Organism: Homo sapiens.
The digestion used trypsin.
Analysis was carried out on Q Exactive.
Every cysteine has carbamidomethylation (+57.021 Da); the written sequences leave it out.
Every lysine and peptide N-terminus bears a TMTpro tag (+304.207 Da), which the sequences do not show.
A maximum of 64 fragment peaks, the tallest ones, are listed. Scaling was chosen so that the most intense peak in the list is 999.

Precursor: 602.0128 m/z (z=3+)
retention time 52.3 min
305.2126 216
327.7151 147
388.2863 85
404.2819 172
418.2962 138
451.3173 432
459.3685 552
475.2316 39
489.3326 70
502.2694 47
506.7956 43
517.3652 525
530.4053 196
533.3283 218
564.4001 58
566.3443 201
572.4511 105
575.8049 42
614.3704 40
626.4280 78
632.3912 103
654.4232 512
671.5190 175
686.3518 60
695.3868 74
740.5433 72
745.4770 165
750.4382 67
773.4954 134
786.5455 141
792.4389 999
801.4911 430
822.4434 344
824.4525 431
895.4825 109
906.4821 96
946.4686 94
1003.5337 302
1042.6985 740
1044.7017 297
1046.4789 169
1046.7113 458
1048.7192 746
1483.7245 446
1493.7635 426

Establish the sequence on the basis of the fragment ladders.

The neutral mass of the precursor (m/z 602.0128, 3+) is 1803.017 Da.

y ladder (C-terminus first), start = water + proton (19.018):
y1 451.3173: +432.2995 = K(+304.21)
y2 566.3443: +115.0270 = D
y3 695.3868: +129.0425 = E
y4 792.4389: +97.0521 = P
y5 906.4821: +114.0432 = N
y6 1003.5337: +97.0516 = P
What remains between the final y ion and the whole peptide (MH+)? 800.49 = a gap of unknown composition

b ions: N-terminus first, starting mass one proton (1.007):
b1 404.2819: +403.2746 = V with the terminal +304.21
b2 517.3652: +113.0833 = L/I
b3 654.4232: +137.0580 = H
b4 801.4911: +147.0679 = F

The spectrum matches VLHFPNPEDK, whose calculated mass is 1803.018 Da. The mass differences alone cannot distinguish L from I.

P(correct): 0.99
Matched peaks: tag ion 305.2126, b3^2 327.7151, b1 404.2819, y1 451.3173, y6^2 502.2694, b6^2 506.7956, b2 517.3652, y2 566.3443, y7^2 575.8049, a3 626.4280, b3 654.4232, y3 695.3868, a4 773.4954, y4 792.4389, b4 801.4911, y5 906.4821, y6 1003.5337